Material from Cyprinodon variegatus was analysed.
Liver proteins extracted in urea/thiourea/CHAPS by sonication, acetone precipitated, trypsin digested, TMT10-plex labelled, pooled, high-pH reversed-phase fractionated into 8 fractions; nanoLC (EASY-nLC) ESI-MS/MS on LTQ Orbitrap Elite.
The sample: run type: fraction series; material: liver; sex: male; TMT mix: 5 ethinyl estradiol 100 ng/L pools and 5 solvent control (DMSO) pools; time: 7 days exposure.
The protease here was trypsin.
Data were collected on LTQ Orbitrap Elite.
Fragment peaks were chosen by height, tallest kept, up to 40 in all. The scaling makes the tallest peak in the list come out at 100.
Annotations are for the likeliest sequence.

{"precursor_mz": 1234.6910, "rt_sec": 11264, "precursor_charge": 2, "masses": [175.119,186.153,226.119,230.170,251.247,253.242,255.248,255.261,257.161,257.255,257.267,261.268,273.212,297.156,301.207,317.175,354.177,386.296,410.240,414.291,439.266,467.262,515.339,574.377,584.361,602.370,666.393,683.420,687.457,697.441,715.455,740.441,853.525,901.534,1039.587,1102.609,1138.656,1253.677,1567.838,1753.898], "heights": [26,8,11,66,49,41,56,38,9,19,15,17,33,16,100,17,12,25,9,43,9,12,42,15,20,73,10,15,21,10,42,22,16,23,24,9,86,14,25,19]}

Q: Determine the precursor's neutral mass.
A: Evaluating 2 × (m/z − 1.00728) gives 2467.367 Da.

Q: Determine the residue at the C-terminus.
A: Residue: arginine (R).

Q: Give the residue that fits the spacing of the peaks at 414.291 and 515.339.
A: Observed 101.048, residue mass 101.048, matched to threonine (T).

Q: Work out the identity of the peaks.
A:
m/z 175.119: y1 +R
m/z 683.420: y6
m/z 740.441: y7 +G
m/z 853.525: y8 +I
m/z 1039.587: y10 +GE
m/z 1138.656: y11 +V
m/z 1253.677: y12 +D
m/z 1567.838: y15 +SNI
m/z 301.207: b1 +[TMT6plex]-A
m/z 414.291: b2 +I
m/z 515.339: b3 +T
m/z 602.370: b4 +S
m/z 715.455: b5 +L
m/z 901.534: b6 +W
m/z 1102.609: b8 +SN
m/z 257.161: y2-NH3
m/z 666.393: y6-NH3
m/z 584.361: b4-H2O
m/z 697.441: b5-H2O
m/z 273.212: a1
m/z 386.296: a2
m/z 574.377: a4
m/z 687.457: a5
m/z 226.119: internal-PQ
m/z 297.156: internal-PQA
m/z 354.177: internal-GPQA
m/z 410.240: internal-PQAL
m/z 230.170: intact tag

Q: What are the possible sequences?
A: [TMT6plex]-AITSLWSNIDVGEIGPQALVR
Est. probability: 0.99

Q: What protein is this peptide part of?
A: Hemoglobin subunit epsilon 1 (A0A3Q2D152), residues 11 to 31.

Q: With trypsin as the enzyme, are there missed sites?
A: No missed cleavages.

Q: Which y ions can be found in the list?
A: y1, y6, y7, y8, y10, y11, y12 and y15.